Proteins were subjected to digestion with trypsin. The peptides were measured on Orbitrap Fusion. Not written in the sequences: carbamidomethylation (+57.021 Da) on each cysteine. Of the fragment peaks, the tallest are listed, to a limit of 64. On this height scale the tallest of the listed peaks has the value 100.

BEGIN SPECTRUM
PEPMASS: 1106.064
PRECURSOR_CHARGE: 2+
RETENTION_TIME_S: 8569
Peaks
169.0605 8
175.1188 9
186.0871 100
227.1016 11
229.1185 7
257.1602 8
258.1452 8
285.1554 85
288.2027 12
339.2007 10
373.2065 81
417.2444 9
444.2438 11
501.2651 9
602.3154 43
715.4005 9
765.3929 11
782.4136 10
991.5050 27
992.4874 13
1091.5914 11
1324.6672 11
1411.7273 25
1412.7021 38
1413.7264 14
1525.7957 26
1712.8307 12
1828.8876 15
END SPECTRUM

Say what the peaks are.
373.2065,y3
444.2438,y4
501.2651,y5
602.3154,y6
715.4005,y7
991.5050,y9
1324.6672,y12
1411.7273,y13
186.0871,b2
285.1554,b3
258.1452,y2-H2O
169.0605,b2-NH3
782.4136,b8-H2O
257.1602,a3
227.1016,internal PE

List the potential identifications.
ANVVDSTLSSFVFEITGAPEK, 99%

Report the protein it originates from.
Acetolactate synthase small subunit (ilvN, Q5LQB4, Ruegeria pomeroyi), residues 138 to 158.